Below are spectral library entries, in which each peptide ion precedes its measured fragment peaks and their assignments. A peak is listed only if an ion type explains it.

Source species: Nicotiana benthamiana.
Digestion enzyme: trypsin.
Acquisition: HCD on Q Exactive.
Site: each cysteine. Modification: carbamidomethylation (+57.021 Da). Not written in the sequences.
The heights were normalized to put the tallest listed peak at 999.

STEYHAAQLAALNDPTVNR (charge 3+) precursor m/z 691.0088
<peaks>
157.134(176) <int. LA-CO>
175.118(166) <y1>
185.128(154) <int. LA>
200.140(48) <int. LN-CO>
213.086(47) <int. DP>
228.133(92) <int. LN>
293.667(77) <y5^2>
343.159(38) <int. LND>
444.696(69) <b8^2>
489.281(39) <y4>
501.238(101) <b9^2>
536.752(69) <b10^2>
537.256(78) <b10^2 iso1>
568.325(43) <y5-H2O>
586.329(999) <y5>
618.249(66) <b5>
689.285(69) <b6>
701.362(183) <y6>
760.331(86) <b7>
798.372(65) <y7-NH3>
815.397(411) <y7>
888.380(312) <b8>
928.481(145) <y8>
982.503(68) <y9-NH3>
999.522(136) <y9>
1001.465(151) <b9>
1070.548(71) <y10>
1072.514(175) <b10>
1143.539(245) <b11>
</peaks>
Confidence: 99%

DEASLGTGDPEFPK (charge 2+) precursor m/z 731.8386
<peaks>
159.076(68) <int. AS>
173.128(100) <int. SL-CO>
201.086(29) <int. EA>
201.123(84) <int. SL>
216.098(33) <int. GTG>
217.081(326) <a2>
226.155(67) <y2-H2O>
227.103(75) <int. PE>
244.165(398) <y2>
245.076(925) <b2>
270.108(43) <int. GDP>
298.103(57) <b3-H2O>
316.113(352) <b3>
331.126(28) <int. GTGD>
374.170(92) <int. PEF>
385.134(434) <b4-H2O>
391.233(169) <y3>
403.145(244) <b4>
465.225(37) <y9-H2O^2>
498.220(74) <b5-H2O>
516.230(33) <b5>
601.285(35) <y12-NH3^2>
617.327(885) <y5>
715.332(31) <y6-NH3>
789.376(189) <y7>
873.399(52) <y8-NH3>
890.417(469) <y8>
929.433(165) <y9-H2O>
947.445(999) <y9>
1042.526(65) <y10-H2O>
1060.528(292) <y10>
1129.550(47) <y11-H2O>
1147.561(254) <y11>
1218.598(84) <y12>
</peaks>
Confidence: 99%

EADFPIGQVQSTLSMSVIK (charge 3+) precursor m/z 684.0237
<peaks>
183.075(159) <b2-H2O>
201.087(135) <b2>
215.138(152) <y4-NH3^2>
260.196(277) <y2>
268.164(128) <int. PIG>
285.156(184) <int. GQV>
298.103(437) <b3-H2O>
316.113(238) <b3>
356.189(113) <int. QVQ>
396.223(402) <int. PIGQ>
435.187(167) <a4>
445.171(165) <b4-H2O>
446.296(268) <y4>
463.183(146) <b4>
495.288(208) <int. PIGQV>
538.293(153) <y10-H2O^2>
577.337(230) <y5>
623.349(202) <int. PIGQVQ>
664.368(704) <y6>
673.323(167) <b6>
777.451(580) <y7>
785.426(166) <y15-H2O^2>
794.432(266) <y15^2>
858.399(399) <b8>
878.496(343) <y8>
947.508(137) <y9-H2O>
957.469(116) <b9>
965.529(999) <y9>
1076.572(259) <y10-NH3>
1093.592(618) <y10>
1192.651(196) <y11>
1377.741(139) <y13>
</peaks>
Confidence: 99%

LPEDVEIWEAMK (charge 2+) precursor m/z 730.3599
<peaks>
159.091(191) <W immonium>
183.149(333) <a2>
211.144(229) <b2>
278.153(139) <y2>
340.190(96) <b3>
342.129(467) <int. PED>
349.192(259) <y3>
455.213(173) <b4>
478.233(117) <y4>
570.242(242) <int. PEDVE>
664.312(399) <y5>
673.817(999) <y11^2>
683.321(260) <b6>
777.398(365) <y6>
796.406(108) <b7>
906.438(561) <y7>
982.476(106) <b8>
1005.504(313) <y8>
1120.539(705) <y9>
1231.571(128) <y10-H2O>
1249.578(736) <y10>
1346.616(297) <y11>
</peaks>
Confidence: 99%